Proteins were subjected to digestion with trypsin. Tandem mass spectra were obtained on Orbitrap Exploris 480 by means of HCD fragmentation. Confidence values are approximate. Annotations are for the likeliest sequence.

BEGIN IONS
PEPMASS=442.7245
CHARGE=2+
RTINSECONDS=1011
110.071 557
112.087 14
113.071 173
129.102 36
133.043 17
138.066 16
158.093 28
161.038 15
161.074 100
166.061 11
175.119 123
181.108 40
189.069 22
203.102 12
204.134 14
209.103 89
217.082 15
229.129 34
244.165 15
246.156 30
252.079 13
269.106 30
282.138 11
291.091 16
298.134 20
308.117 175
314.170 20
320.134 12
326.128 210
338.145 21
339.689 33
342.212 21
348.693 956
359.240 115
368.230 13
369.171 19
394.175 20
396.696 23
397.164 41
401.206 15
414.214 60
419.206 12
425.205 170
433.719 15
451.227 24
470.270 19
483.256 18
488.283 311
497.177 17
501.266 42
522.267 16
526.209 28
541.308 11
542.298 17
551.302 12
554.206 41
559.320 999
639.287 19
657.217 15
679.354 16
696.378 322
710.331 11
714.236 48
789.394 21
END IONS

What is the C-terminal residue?
R, arginine.

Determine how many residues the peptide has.
8 amino acid residues.

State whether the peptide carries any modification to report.
No modifications to list.

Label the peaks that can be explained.
- y1, 175.12
- y2, 246.16
- y3, 359.24
- y4, 488.28
- y5, 559.32
- y6, 696.38
- y6^2, 348.69
- y7^2, 414.21
- b2, 189.07
- b3, 326.13
- b4, 397.16
- b5, 526.21
- b6, 639.29
- b7, 710.33
- y1-NH3, 158.09
- y2-NH3, 229.13
- y3-NH3, 342.21
- y4-H2O, 470.27
- y5-H2O, 541.31
- y5-NH3, 542.30
- y6-NH3, 679.35
- y6-H2O^2, 339.69
- b3-H2O, 308.12
- a2, 161.07
- a3, 298.13
- a4, 369.17
- parent-H2O^2, 433.72
- internal HA-CO, 181.11
- internal HA, 209.10
- internal MH, 269.11
- internal AEL, 314.17
- internal HAE-H2O, 320.13
- internal HAE, 338.15
- internal HAEL, 451.23
- imm. H, 110.07
- imm. R-NH3, 112.09

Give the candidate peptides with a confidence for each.
GMHAELAR
Estimated confidence: confident

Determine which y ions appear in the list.
y1, y2, y3, y4, y5, y6 and y7.

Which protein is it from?
Succinate CoA transferase (Amuc_0206, B2UMA1), residues 478 to 485.

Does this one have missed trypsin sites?
No site was missed.

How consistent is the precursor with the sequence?
The calculated value is m/z 442.7240, and the resulting error is +1.2 ppm.